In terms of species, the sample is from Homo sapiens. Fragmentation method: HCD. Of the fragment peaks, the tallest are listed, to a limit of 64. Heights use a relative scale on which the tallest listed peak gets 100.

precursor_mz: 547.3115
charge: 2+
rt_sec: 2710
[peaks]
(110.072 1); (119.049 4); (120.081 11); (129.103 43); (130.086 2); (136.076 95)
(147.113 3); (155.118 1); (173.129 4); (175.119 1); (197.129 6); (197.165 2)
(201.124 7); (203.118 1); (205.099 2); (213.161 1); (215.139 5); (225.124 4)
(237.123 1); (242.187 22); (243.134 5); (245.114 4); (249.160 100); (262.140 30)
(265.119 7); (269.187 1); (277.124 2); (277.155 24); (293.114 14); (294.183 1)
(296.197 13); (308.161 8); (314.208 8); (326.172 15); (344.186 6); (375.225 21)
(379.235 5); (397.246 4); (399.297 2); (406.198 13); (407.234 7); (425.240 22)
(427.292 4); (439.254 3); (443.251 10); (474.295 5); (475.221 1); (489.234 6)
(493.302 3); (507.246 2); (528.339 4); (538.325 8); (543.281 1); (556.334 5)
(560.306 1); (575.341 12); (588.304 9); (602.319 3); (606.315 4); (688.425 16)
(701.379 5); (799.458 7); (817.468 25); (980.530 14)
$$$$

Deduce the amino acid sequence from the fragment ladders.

The 2+ precursor ion, m/z 547.3115, has neutral mass 1092.608 Da.

Reading the y ions from the C-terminus, with water plus a proton (19.018) as the start:
y2 262.140: +243.122 = a gap consistent with D + K, or R + S
y3 375.225: +113.085 = L/I
y4 474.295: +99.070 = V
y5 575.341: +101.046 = T
y6 688.425: +113.084 = L/I
y7 817.468: +129.043 = E
y8 980.530: +163.062 = Y
Interval from the last y ion to the full peptide (MH+): 113.09 = L/I

b series (read from the N-terminus; start 1.007, a proton):
b2 277.155: +276.148 = a gap consistent with L/I + Y
b3 406.198: +129.043 = E

Sequence with mass gaps: LYELTVL[gap 243.122]. L stands for leucine or isoleucine, which have the same mass.

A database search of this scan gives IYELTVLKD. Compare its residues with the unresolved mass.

The gap of 243.122 is KD, calculated 243.122.
Total: 1092.607 Da calculated, 1092.608 Da from the precursor.

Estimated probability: 0.99
Explained peaks: 262.140 (y2+); 375.225 (y3+); 474.295 (y4+); 575.341 (y5+); 688.425 (y6+); 817.468 (y7+); 980.530 (y8+); 277.155 (b2+); 406.198 (b3+); 245.114 (y2-NH3+); 799.458 (y7-H2O+); 602.319 (b5-H2O+); 249.160 (a2+); 173.129 (internal TV-CO); 197.129 (internal LT-H2O); 201.124 (internal TV); 213.161 (internal VL); 215.139 (internal LT); 225.124 (internal EL-H2O); 242.187 (internal LK); 243.134 (internal EL); 265.119 (internal YE-CO); 293.114 (internal YE); 296.197 (internal LTV-H2O); 314.208 (internal LTV); 427.292 (internal LTVL); 443.251 (internal ELTV); 507.246 (internal YELT); 136.076 (Y immonium)